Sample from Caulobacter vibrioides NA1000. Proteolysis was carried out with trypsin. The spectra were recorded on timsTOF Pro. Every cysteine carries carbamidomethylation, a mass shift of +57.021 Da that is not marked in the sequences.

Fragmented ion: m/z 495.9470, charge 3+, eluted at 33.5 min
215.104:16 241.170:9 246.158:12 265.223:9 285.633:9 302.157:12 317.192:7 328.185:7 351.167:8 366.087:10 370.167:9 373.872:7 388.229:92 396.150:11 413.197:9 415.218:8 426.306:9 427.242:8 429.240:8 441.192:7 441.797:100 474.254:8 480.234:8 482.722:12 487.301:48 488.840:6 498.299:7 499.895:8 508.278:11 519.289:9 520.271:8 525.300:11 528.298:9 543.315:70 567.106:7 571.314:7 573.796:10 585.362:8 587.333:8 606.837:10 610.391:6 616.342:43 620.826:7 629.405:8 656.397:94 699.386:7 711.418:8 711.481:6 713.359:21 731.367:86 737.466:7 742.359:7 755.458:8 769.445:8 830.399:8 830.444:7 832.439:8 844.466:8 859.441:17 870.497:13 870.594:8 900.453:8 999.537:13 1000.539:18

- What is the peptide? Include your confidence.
  KATELLVDEVAAAR, 0.99

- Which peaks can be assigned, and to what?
  215.104 is internal-VD; 246.158 is y2; 317.192 is y3; 328.185 is internal-LVD; 388.229 is y4; 413.197 is b4-17; 415.218 is internal-ATEL; 427.242 is b8-17^2+; 487.301 is y5; 525.300 is b5-18; 543.315 is b5; 616.342 is y6; 656.397 is b6; 713.359 is y7-18; 731.367 is y7; 737.466 is b7-18; 755.458 is b7; 830.444 is y8; 870.497 is b8; 999.537 is b9

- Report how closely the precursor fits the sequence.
  The expected m/z is 495.9472, making the error -0.5 ppm.

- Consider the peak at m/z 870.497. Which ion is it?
  The peak at m/z 870.497 belongs to b8, i.e. the first 8 residues (KATELLVD), charge 1+.